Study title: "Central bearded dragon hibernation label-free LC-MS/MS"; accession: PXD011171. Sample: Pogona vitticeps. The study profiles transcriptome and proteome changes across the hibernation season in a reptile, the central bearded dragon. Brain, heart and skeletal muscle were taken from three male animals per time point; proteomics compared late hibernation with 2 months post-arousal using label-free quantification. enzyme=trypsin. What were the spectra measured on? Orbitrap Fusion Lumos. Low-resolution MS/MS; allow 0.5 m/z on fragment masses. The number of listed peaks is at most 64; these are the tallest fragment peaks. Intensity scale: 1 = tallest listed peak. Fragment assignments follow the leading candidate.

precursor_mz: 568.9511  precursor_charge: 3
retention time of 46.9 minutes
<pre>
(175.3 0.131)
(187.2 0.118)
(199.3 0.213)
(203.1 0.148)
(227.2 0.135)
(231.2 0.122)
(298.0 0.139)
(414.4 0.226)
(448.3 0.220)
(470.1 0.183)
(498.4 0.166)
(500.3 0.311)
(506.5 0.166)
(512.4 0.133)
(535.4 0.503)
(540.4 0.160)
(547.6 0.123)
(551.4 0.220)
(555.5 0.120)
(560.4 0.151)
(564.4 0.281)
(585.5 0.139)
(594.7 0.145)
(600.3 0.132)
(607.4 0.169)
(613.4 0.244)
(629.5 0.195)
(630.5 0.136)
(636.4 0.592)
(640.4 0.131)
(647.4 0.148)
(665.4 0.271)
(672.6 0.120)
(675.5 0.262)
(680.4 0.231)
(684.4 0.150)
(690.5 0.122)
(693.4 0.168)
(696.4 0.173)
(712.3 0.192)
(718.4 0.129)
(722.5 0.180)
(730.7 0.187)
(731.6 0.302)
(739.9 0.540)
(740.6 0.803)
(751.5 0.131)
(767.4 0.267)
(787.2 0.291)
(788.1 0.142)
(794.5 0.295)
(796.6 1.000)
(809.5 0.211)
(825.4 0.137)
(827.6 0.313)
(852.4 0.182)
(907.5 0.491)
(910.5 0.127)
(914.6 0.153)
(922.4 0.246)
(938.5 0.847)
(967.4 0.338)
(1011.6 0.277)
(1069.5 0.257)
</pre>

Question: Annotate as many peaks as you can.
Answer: [(175.3, "y1 +R"), (448.3, "y4 +MAA"), (636.4, "y6 +TS"), (767.4, "y7 +M"), (967.4, "y9 +AE"), (675.5, "y12^2 +RPE"), (739.9, "y13^2 +E"), (796.6, "y14^2 +L"), (227.2, "b2 +IL"), (512.4, "b4 +ER"), (809.5, "b7 +PEA"), (938.5, "b8 +E"), (470.1, "b8^2"), (1069.5, "b9 +M"), (629.5, "b11^2 +TS"), (535.4, "y5 or b9^2")]

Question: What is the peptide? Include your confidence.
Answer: ILERPEAEMTSMAAR (near certain, 99%)

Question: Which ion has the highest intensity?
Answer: Ion y14^2 is the peak at m/z 796.6: the last 14 residues (LERPEAEMTSMAAR), charge 2+.

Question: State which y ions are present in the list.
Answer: y1, y4, y6, y7, y9, y12, y13 and y14.

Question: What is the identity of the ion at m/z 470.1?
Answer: Identity of m/z 470.1: b8^2 - the first 8 residues (ILERPEAE), charge 2+.